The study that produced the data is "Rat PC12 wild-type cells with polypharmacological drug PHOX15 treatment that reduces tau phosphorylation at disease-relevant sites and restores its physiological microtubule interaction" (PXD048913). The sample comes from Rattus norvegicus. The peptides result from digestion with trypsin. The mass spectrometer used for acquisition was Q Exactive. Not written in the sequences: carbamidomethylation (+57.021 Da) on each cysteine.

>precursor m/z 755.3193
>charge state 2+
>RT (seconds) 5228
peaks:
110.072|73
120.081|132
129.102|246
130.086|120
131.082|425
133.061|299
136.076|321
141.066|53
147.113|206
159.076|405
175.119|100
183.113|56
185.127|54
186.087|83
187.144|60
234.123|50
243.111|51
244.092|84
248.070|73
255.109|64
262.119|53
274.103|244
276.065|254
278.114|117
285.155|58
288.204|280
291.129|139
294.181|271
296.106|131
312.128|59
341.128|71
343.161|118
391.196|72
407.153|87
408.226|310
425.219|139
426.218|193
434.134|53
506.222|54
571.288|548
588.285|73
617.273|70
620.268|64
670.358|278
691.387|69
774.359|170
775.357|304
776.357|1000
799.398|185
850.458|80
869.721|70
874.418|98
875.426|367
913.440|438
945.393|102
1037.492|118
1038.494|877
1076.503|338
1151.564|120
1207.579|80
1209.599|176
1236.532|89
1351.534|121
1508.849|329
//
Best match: SADCYNEVYNFK
Assignment confidence: almost certain, 99%
Mods: only the fixed ones
Chemical formula: C66H92N16O23S
Calculated mass: 1508.6242 Da
Precursor mass error: -0.1 ppm
Share of listed intensity explained: 42%
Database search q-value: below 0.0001
Protein match: Transmembrane protein 87A (Predicted) (Tmem87a, A6HPI7)
Protein positions: 123-134
Organism: Rattus norvegicus
Observed mass: 1508.624 Da
Order not fixed by the main ion series: S1-A2
Interpreted peaks: 120.08 Imm-F, 129.10 y1-H2O, 130.09 y1-NH3, 131.08 a2, 136.08 Imm-Y, 141.07 b2-H2O, 147.11 y1, 159.08 b2, 274.10 b3, 294.18 y2, 343.16 internal NEV, 391.20 y3-NH3, 407.15 internal YNE, 408.23 y3, 434.13 b4, 506.22 internal YNEV, 571.29 y4, 670.36 y5, 799.40 y6, 913.44 y7, 1076.50 y8, 1236.53 y9